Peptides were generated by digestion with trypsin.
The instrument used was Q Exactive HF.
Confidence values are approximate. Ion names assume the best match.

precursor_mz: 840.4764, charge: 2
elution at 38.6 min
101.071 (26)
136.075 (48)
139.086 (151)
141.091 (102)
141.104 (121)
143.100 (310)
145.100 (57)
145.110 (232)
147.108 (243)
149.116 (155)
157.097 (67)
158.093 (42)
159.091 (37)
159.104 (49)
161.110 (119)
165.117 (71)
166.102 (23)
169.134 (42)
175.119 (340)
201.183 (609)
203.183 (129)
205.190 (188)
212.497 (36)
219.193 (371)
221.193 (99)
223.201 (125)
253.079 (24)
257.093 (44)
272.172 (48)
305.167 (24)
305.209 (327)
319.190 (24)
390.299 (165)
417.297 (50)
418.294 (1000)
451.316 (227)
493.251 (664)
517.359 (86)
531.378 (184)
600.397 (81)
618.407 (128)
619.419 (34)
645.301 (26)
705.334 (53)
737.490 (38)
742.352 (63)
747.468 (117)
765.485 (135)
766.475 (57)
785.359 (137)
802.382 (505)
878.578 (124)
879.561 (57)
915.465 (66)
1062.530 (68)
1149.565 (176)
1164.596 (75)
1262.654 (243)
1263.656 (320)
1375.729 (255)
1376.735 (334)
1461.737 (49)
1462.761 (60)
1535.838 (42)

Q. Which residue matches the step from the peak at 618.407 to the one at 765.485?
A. The gap is 147.078, which matches phenylalanine (F), residue mass 147.068.

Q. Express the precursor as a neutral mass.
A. 1678.938 Da; that is (m/z − 1.00728) times 2.

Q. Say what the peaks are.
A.
y1 175.119
y4 493.251
y6 705.334
y7 802.382
y8 915.465
y9 1062.530
y10 1149.565
y11 1262.654
b1 418.294
b2 531.378
b3 618.407
b4 765.485
b5 878.578
y1-NH3 158.093
y2-NH3 305.167
y7-NH3 785.359
b3-H2O 600.397
b4-H2O 747.468
a1 390.299
tag ion 305.209
y11 iso1 1263.656

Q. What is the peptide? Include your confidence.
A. [iTRAQ8plex]-ILSFIPPDGNFR
Certainty: 99%

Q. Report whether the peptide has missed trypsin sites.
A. No missed cleavages.

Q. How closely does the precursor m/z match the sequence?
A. Taking 840.4747 as the calculated m/z, the error equals +2.0 ppm.